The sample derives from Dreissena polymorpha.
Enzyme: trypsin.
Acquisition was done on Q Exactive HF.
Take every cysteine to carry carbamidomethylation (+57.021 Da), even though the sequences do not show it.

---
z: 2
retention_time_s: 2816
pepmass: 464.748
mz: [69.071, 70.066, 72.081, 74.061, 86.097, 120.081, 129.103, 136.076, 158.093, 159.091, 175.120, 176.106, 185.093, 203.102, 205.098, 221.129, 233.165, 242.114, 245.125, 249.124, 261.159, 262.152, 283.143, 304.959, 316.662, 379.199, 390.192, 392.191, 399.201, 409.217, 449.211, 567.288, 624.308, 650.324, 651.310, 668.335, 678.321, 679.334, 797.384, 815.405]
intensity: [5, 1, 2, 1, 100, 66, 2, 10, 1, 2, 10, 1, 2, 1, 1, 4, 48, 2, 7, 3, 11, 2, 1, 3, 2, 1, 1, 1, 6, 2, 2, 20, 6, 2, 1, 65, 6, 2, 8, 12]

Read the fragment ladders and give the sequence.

The neutral mass calculated from the precursor m/z 464.748 and charge 2+ is 927.481 Da.

y-ion series, C-terminus onward, starting at 19.018 (water plus a proton):
y1 175.120: +156.102 = R
y2 262.152: +87.032 = S
y3 409.217: +147.065 = F
y5 567.288: +158.071 = possibly A + S, or G + T (order not shown)
y6 668.335: +101.047 = T
y7 815.405: +147.070 = F
MH+ - last y ion: 113.08 = L/I

Putting the steps together: LFT{158.071}FSR. This is not a full sequence. L stands for leucine or isoleucine, which have the same mass.

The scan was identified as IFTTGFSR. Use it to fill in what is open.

Gap 158.071 -> TG (158.069)
Peptide mass: 927.481 Da (calculated).

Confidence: 99%
Explained peaks:
* 175.120 = y1
* 262.152 = y2
* 409.217 = y3
* 567.288 = y5
* 668.335 = y6
* 815.405 = y7
* 261.159 = b2
* 158.093 = y1-NH3
* 245.125 = y2-NH3
* 392.191 = y3-NH3
* 449.211 = y4-NH3
* 650.324 = y6-H2O
* 651.310 = y6-NH3
* 797.384 = y7-H2O
* 399.201 = y7-H2O^2
* 233.165 = a2
* 185.093 = int(TT-H2O)
* 203.102 = int(TT)
* 205.098 = int(GF)
* 221.129 = int(FT-CO)
* 249.124 = int(FT)
* 74.061 = imm(T)
* 86.097 = imm(L/I)
* 120.081 = imm(F)